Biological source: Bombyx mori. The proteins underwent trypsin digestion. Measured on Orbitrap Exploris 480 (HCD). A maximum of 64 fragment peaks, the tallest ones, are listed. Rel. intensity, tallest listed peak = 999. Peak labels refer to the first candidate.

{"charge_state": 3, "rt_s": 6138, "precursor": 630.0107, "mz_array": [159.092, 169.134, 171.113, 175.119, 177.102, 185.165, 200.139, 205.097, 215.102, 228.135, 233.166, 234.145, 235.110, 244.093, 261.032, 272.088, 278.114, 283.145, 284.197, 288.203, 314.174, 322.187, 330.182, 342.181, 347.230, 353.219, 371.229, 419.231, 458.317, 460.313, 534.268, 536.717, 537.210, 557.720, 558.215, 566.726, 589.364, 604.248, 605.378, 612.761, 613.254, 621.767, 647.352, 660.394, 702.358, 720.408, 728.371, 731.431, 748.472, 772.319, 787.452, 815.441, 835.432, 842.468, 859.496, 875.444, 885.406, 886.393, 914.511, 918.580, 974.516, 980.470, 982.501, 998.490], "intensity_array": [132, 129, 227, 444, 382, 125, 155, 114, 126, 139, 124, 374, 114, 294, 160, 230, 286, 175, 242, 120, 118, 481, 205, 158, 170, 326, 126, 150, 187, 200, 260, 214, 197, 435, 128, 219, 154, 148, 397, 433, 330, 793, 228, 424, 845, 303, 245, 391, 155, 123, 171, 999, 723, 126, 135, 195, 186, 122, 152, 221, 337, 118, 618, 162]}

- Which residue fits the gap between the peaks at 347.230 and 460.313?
  Delta = 113.083; match: leucine or isoleucine (L/I) (residue mass 113.084).

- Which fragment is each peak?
  234.15  y(2)
347.23  y(3)
460.31  y(4)
660.39  y(6)
731.43  y(7)
859.50  y(8)
974.52  y(9)
322.19  b(3)
534.27  b(5)
702.36  b(7)
815.44  b(8)
914.51  b(9)
842.47  y(8)-NH3
787.45  a(8)
284.20  internal ALV
314.17  internal AEL

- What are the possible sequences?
  LAHPDPALVDQAAELLSK - 99%
Likely interfering peptide: GGYFDDFGIIR (2+, m/z 630.31): y(1) 175.12, b(3) 278.11, y(2) 288.20, y(5) 605.38, y(6) 720.41, y(7) 835.43, y(8) 982.50